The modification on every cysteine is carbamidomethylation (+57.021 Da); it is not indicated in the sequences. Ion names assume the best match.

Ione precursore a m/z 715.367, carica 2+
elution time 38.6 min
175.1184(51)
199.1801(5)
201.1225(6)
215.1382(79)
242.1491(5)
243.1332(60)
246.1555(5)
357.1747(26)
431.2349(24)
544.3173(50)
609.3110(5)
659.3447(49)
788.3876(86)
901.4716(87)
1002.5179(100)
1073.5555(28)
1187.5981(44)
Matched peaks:
ion	m/z
y1 +R	175.12
y2 +A	246.16
y4 +GQ	431.23
y5 +L	544.32
y6 +D	659.34
y7 +E	788.39
y8 +L	901.47
y9 +T	1002.52
y10 +A	1073.56
y11 +N	1187.60
b2 +LE	243.13
b3 +N	357.17
a2	215.14
Peptide call: LENATLEDLGQAR (0.99)
Chemical formula: C59H100N18O23; Bonds covered: 10 of 12; Order taken from the database: L1-E2, G10-Q11

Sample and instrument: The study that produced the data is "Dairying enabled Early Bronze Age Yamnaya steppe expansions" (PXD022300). The sample: organism: Homo sapiens; material: dental calculus (ancient). Enzymatic digestion was performed using trypsin. Data were collected on Q Exactive HF.